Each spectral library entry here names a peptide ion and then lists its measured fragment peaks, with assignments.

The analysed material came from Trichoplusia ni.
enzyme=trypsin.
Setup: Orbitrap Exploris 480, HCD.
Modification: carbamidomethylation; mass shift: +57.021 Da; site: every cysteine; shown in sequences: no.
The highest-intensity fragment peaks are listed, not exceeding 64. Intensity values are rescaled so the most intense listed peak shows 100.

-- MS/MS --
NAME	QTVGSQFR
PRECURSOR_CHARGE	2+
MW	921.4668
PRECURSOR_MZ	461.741
[120.082, 10%] [imm F]
[127.396, 5%]
[129.067, 10%]
[129.103, 33%]
[130.087, 6%]
[136.076, 6%]
[140.072, 15%]
[147.114, 13%]
[155.083, 7%]
[156.068, 4%]
[158.094, 7%] [y1-NH3]
[161.722, 5%]
[167.095, 7%]
[173.094, 17%]
[175.121, 17%] [y1]
[177.627, 5%]
[184.109, 24%]
[185.094, 20%]
[194.094, 10%]
[195.089, 12%]
[201.089, 5%]
[202.120, 9%] [a2]
[212.105, 19%] [b2-H2O]
[230.115, 9%] [b2]
[240.101, 4%]
[240.137, 5%]
[266.152, 6%]
[285.138, 4%]
[287.143, 5%]
[288.650, 5%] [y5-H2O^2+]
[294.146, 5%]
[298.157, 6%]
[305.164, 10%] [y2-NH3]
[322.190, 9%] [y2]
[351.206, 5%]
[369.179, 5%] [b4-NH3]
[433.223, 5%] [y3-NH3]
[443.735, 14%]
[450.250, 12%] [y3]
[452.739, 35%] [parent-H2O^2+]
[501.318, 7%]
[537.282, 16%] [y4]
[576.297, 6%] [y5-H2O]
[577.279, 6%] [y5-NH3]
[593.877, 5%]
[594.304, 100%] [y5]
[595.357, 6%]
[688.388, 5%]
[693.372, 64%] [y6]
[776.410, 7%] [y7-H2O]
[794.420, 15%] [y7]
[910.123, 4%]
P(correct): 99%

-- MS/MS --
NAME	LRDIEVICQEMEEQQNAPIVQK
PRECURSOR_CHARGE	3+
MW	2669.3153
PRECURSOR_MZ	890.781
[129.067, 12%]
[129.103, 10%] [y1-H2O]
[130.087, 17%] [y1-NH3]
[131.119, 17%]
[133.044, 24%] [imm C(cam)]
[147.114, 27%] [y1]
[175.120, 9%]
[178.066, 12%]
[183.151, 17%] [int PI-CO]
[204.088, 9%]
[211.146, 21%] [int PI]
[228.136, 12%] [int VQ]
[240.100, 18%] [int QE-H2O]
[257.162, 20%] [y2-H2O]
[258.110, 17%] [int QE]
[258.146, 45%] [y2-NH3]
[261.093, 13%] [int EM]
[274.123, 10%] [int IC]
[275.173, 33%] [y2]
[283.142, 10%] [int NAP]
[289.099, 22%] [int CQ]
[374.241, 44%] [y3]
[418.141, 18%] [int CQE]
[432.260, 15%]
[438.274, 11%] [int PIVQ]
[498.307, 10%] [b4]
[584.381, 98%] [y5]
[627.351, 42%] [b5]
[628.828, 10%] [b10^2+]
[629.326, 18%]
[655.415, 28%] [y6]
[698.428, 13%] [a6]
[726.419, 72%] [b6]
[769.462, 40%] [y7]
[811.510, 25%] [a7]
[836.363, 14%]
[839.504, 100%] [b7]
[880.497, 18%] [y8-NH3]
[897.526, 12%] [y8]
[898.524, 17%]
[908.528, 11%]
[992.163, 12%]
[992.510, 12%]
[993.163, 12%]
[999.534, 20%] [b8]
[1008.557, 12%] [y9-NH3]
[1026.581, 13%]
[1044.485, 12%]
[1068.872, 12%]
[1069.200, 26%]
[1107.208, 59%]
[1127.596, 18%] [b9]
[1144.547, 18%]
[1154.623, 12%] [y10]
[1155.625, 17%]
[1228.637, 12%] [a10]
[1256.639, 34%] [b10]
[1257.638, 37%] [b10 isotope]
[1387.683, 19%] [b11]
[1388.676, 20%] [b11 isotope]
[1415.719, 12%]
[1516.729, 18%] [b12]
[1517.725, 19%] [b12 isotope]
[1646.771, 18%]
P(correct): 99%

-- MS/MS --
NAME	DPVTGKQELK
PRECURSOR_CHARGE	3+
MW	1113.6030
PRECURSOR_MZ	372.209
[121.844, 16%]
[129.103, 100%] [y1-H2O]
[130.088, 36%] [y1-NH3]
[144.033, 15%]
[145.699, 16%]
[145.994, 17%]
[147.114, 51%] [y1]
[148.465, 17%]
[157.110, 15%]
[167.083, 18%]
[169.135, 44%]
[173.129, 20%]
[178.344, 15%]
[181.468, 14%]
[182.930, 15%]
[185.094, 61%] [a2]
[188.393, 15%]
[197.130, 23%]
[213.089, 25%] [b2]
[230.009, 27%]
[260.200, 20%] [y2]
[269.621, 17%]
[272.174, 19%]
[294.938, 18%]
[305.140, 44%]
[327.154, 29%]
[327.216, 26%]
[328.193, 17%]
[333.868, 41%] [y9^3+]
[351.713, 56%] [y6^2+]
[354.858, 18%]
[363.702, 22%]
[402.239, 57%] [y7^2+]
[448.250, 16%]
[451.770, 26%] [y8^2+]
[500.277, 29%] [y4-NH3]
[517.303, 18%] [y4]
[702.422, 32%] [y6]
[829.315, 18%]
[1021.957, 15%]
P(correct): 99%

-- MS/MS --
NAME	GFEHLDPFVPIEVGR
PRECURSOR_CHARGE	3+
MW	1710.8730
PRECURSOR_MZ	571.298
[120.082, 70%] [imm F]
[143.119, 73%]
[158.094, 2%] [y1-NH3]
[171.114, 28%]
[175.120, 24%] [y1]
[183.150, 6%]
[215.140, 3%]
[219.150, 18%]
[247.146, 5%]
[274.189, 37%]
[318.184, 6%]
[331.211, 2%] [y3]
[335.700, 10%] [y6^2+]
[362.175, 4%]
[403.232, 18%]
[458.227, 2%]
[460.255, 10%] [y4]
[468.744, 8%]
[518.260, 18%]
[573.342, 5%] [y5]
[584.288, 2%] [b5]
[589.809, 22%]
[590.310, 28%]
[617.330, 20%]
[626.287, 5%]
[638.817, 4%]
[647.323, 23%]
[647.824, 41%]
[670.394, 32%] [y6]
[696.857, 21%]
[697.359, 34%]
[699.313, 9%] [b6]
[716.398, 8%]
[748.881, 3%]
[761.890, 6%]
[768.397, 3%]
[769.469, 2%] [y7]
[770.393, 39%]
[770.894, 100%]
[776.388, 2%]
[796.387, 12%]
[806.376, 3%]
[820.426, 6%]
[891.404, 3%]
[895.454, 3%]
[914.502, 6%]
[919.455, 3%]
[923.461, 2%]
[924.457, 3%]
[943.440, 8%] [b8]
[951.467, 2%]
[966.501, 3%]
[967.500, 4%]
[976.487, 5%]
[977.486, 7%]
[990.482, 3%]
[994.493, 7%]
[1065.574, 4%]
[1066.575, 4%]
[1094.571, 3%]
[1120.535, 3%]
[1137.546, 8%]
[1266.600, 6%]
[1267.599, 7%]
P(correct): 99%

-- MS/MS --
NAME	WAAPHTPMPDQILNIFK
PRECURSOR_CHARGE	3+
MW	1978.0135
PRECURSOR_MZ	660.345
[120.082, 18%] [imm F]
[129.103, 18%] [y1-H2O]
[130.066, 35%]
[132.082, 24%]
[136.107, 12%]
[147.114, 15%] [y1]
[148.252, 10%]
[158.098, 11%]
[159.093, 100%] [imm W]
[170.061, 32%]
[181.868, 10%]
[185.109, 12%]
[228.136, 14%] [int LN]
[230.130, 25%] [a2]
[235.120, 52%] [int PH]
[239.116, 15%] [int HT]
[258.125, 24%] [b2]
[273.628, 14%]
[279.590, 12%]
[286.843, 11%]
[294.184, 32%] [y2]
[336.170, 19%] [int PHT]
[341.148, 15%] [int PDQ]
[358.435, 12%]
[374.850, 10%]
[487.741, 12%]
[499.069, 11%]
[518.253, 14%]
[536.298, 10%]
[622.524, 12%]
[634.396, 30%] [y5]
[747.485, 17%] [y6]
[823.945, 12%]
[858.972, 10%]
[892.424, 20%] [b8]
[990.571, 17%] [y8]
[1013.235, 12%]
[1087.625, 43%] [y9]
[1315.716, 16%] [y11]
[1910.745, 18%]
P(correct): 99%

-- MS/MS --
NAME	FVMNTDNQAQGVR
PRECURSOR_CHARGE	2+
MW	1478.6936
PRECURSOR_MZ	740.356
[120.082, 71%] [imm F]
[127.088, 13%]
[129.103, 46%]
[130.087, 13%]
[133.044, 7%]
[136.077, 8%]
[147.114, 25%]
[157.135, 10%]
[158.094, 8%] [y1-NH3]
[159.093, 10%]
[175.121, 18%] [y1]
[187.088, 8%]
[211.110, 8%]
[216.101, 8%] [int NT]
[219.151, 100%] [a2]
[226.121, 8%]
[228.136, 19%]
[246.093, 12%] [int MN]
[246.182, 7%]
[247.146, 61%] [b2]
[258.162, 12%]
[286.157, 13%]
[294.182, 27%]
[331.211, 24%] [y3]
[340.154, 7%]
[347.141, 9%] [int MNT]
[357.179, 16%]
[442.245, 8%] [y4-NH3]
[459.271, 17%] [y4]
[460.274, 38%]
[513.283, 7%] [y5-NH3]
[530.310, 30%] [y5]
[542.763, 7%] [y10-H2O^2+]
[589.279, 7%]
[618.311, 9%]
[626.367, 22%]
[652.275, 8%]
[658.370, 12%] [y6]
[664.345, 11%]
[682.356, 8%]
[684.282, 19%]
[717.388, 14%]
[735.420, 10%]
[772.413, 47%] [y7]
[806.459, 12%]
[832.372, 11%]
[887.440, 52%] [y8]
[919.543, 11%]
[920.546, 18%]
[953.512, 13%]
[988.489, 49%] [y9]
[1024.552, 18%]
[1034.468, 14%]
[1085.507, 16%] [y10-NH3]
[1102.531, 67%] [y10]
[1106.563, 11%]
[1123.612, 8%]
[1142.440, 10%]
[1193.516, 10%]
[1194.499, 20%]
[1216.543, 22%] [y11-NH3]
[1233.573, 77%] [y11]
[1252.672, 11%]
[1332.632, 7%] [y12]
P(correct): 99%